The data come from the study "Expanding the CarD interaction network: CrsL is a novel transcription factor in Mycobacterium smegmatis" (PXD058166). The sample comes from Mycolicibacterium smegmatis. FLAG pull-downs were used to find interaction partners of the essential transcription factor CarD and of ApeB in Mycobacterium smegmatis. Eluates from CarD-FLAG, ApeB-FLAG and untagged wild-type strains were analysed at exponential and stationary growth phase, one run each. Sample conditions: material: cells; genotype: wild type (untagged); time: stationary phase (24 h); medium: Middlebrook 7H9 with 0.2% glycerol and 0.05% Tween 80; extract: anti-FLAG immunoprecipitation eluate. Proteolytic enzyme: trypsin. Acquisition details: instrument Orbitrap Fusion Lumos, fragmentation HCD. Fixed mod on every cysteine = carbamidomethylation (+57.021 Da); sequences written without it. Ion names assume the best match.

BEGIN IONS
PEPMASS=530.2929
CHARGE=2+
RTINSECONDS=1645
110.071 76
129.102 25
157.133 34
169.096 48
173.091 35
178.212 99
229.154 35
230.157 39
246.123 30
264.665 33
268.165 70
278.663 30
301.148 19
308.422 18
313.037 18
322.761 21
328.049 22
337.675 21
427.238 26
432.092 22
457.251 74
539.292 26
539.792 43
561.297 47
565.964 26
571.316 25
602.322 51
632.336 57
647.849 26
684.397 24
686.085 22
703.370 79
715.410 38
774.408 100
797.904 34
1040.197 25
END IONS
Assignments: 173.091 b2, 268.165 b3-H2O, 561.297 y5, 632.336 y6, 703.370 y7, 774.408 y8
Best match: ATIAAALREGS, 99%
Modifications: none | Elemental formula: C44H78N14O16 | Mass error: -0.7 ppm | Intensity explained: 27% | Source protein: Peptidoglycan D,D-transpeptidase PbpA (pbpA, A0QNG3) | Residues: 481-491 | Species: Mycolicibacterium smegmatis | Order not shown by the fragments: A1-T2, L7-S11